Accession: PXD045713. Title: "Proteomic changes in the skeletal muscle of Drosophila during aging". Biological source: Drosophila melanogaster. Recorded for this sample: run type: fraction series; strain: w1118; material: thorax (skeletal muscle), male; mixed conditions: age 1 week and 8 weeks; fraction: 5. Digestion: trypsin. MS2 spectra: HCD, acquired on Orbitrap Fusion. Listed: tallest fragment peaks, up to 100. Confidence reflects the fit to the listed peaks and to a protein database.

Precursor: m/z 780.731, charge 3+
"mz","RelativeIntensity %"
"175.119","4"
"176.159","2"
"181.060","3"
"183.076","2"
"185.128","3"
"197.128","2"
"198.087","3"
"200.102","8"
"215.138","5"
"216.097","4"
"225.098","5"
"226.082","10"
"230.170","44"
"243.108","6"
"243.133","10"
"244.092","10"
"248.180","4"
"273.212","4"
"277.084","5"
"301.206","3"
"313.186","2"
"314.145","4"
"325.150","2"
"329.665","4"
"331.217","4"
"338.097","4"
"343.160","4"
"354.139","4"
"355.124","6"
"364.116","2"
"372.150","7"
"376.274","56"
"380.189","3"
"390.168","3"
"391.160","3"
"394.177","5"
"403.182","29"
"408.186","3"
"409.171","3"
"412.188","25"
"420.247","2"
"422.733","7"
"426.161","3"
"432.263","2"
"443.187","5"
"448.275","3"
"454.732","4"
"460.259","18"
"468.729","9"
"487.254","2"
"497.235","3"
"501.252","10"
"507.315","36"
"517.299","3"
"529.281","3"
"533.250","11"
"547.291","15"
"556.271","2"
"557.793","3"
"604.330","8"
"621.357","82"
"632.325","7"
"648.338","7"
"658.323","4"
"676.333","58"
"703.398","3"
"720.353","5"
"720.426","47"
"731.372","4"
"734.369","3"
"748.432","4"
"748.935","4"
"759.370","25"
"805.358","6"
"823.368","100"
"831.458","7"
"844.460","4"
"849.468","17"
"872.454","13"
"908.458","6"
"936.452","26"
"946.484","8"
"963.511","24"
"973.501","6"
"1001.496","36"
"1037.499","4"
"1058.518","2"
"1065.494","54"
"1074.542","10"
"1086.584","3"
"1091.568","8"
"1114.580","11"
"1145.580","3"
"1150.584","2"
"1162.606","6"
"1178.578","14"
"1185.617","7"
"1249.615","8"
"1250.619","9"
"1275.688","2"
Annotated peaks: 376.274 y1 +K(tmt) | 507.315 y2 +M | 621.357 y3 +N | 720.426 y4 +V | 849.468 y5 +E | 963.511 y6 +N | 1091.568 y7 +Q | 1162.606 y8 +A | 1275.688 y9 +L | 331.217 b1 +(tmt)-T | 460.259 b2 +E | 547.291 b3 +S | 676.333 b4 +E | 823.368 b5 +M(ox) | 936.452 b6 +I | 1065.494 b7 +E | 1178.578 b8 +L | 1249.615 b9 +A | 604.330 y3-NH3 | 703.398 y4-NH3 | 831.458 y5-H2O | 946.484 y6-NH3 | 1074.542 y7-NH3 | 1145.580 y8-NH3 | 529.281 b3-H2O | 658.323 b4-H2O | 759.370 b5-CH4SO | 805.358 b5-H2O | 872.454 b6-CH4SO | 1001.496 b7-CH4SO | 1114.580 b8-CH4SO | 1185.617 b9-CH4SO | 432.263 a2 | 648.338 a4 | 908.458 a6 | 1037.499 a7 | 1150.584 a8 | 185.128 LA internal | 200.102 AQ internal | 215.138 IE-CO internal | 216.097 NE-CO internal | 226.082 NE-H2O internal | 243.108 QN internal | 243.133 IE internal | 244.092 NE internal | 277.084 EM(ox) internal | 313.186 LAQ internal | 314.145 AQN internal | 325.150 NEV-H2O internal | 343.160 NEV internal | 354.139 QNE-H2O internal | 364.116 SEM(ox) internal | 372.150 QNE internal | 390.168 EM(ox)I internal | 443.187 AQNE internal | 230.170 tag ion | 1250.619 b9 iso1
Potential peptides:
1. (tmt)-TESEM(ox)IELAQNEVNMK(tmt) | 0.99
Modifications: a TMT 6/10/11-plex tag on the N-terminus, oxidation on M5 and a TMT 6/10/11-plex tag on K16; Monoisotopic mass: 2339.1754 Da; Cleavages seen: 15 of 15; Source protein: V-type proton ATPase subunit a (Vha100-2, Q9VE75); Location: 105-120; Residues the ladder does not order: none